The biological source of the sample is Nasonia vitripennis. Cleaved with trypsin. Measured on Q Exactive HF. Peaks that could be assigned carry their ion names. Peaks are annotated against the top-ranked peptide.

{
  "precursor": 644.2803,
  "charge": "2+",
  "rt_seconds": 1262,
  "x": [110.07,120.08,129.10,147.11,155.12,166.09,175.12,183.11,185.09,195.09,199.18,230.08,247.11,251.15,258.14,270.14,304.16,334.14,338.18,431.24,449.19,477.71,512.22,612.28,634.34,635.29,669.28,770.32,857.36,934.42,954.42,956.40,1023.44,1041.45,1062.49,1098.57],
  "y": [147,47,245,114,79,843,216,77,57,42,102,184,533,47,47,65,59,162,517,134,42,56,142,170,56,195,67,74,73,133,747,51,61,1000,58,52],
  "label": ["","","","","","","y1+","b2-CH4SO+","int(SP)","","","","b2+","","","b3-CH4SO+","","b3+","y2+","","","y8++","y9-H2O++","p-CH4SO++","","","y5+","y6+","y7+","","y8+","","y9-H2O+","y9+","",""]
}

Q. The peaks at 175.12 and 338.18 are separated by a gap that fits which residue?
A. The peaks are 163.06 apart, matching tyrosine (Y) with residue mass 163.06.

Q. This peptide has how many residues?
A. 11 residues.

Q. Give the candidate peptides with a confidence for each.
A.
#1 VM[+15.9949]SPSTSEDYR	0.99

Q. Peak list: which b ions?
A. b2 and b3.

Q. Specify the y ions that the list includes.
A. y1, y2, y5, y6, y7, y8 and y9.

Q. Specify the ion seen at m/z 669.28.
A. The peak at m/z 669.28 is y5+: the last 5 residues (SEDYR), charge 1+.

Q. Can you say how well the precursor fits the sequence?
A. Calculated m/z 644.2797 implies an error of +0.9 ppm.